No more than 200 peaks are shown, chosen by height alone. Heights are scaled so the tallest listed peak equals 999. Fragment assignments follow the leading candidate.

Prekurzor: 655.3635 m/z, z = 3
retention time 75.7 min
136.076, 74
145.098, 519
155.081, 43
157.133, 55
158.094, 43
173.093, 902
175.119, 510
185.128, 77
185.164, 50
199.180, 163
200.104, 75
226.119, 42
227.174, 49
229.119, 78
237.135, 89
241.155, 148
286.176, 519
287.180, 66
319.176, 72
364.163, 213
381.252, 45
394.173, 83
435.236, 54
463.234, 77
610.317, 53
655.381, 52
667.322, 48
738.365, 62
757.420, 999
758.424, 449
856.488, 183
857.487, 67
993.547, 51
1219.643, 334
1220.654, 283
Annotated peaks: y1 = 175.119, y7 = 757.420, y8 = 856.488, y9 = 993.547, y11 = 1219.643, b2 = 173.093, b3 = 286.176, y1-NH3 = 158.094, b2-H2O = 155.081, b4-H2O = 381.252, a2 = 145.098, int. AL-CO = 157.133, int. AL = 185.128, int. LL-CO = 199.180, int. AAG = 200.104, int. LL = 227.174, int. ID = 229.119, int. HV = 237.135, int. PEH = 364.163, int. PEHV = 463.234, b3 M+1 = 287.180, y7 M+1 = 758.424, y8 M+1 = 857.487, y11 M+1 = 1220.654
Proposed sequence: TALLAAGFPEHVPGVTIDR
ID confidence: 90%
Other possibilities: none close
Mods: none | Calculated mass: 1963.0527 Da | Matched intensity: 89% | Bond coverage: 7 of 18 | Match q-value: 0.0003 | Measured neutral mass: 1963.069 Da

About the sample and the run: Sample from Microbacterium sp. Sample conditions: strain: HG3. Protease used: trypsin. Data acquired on Q Exactive HF.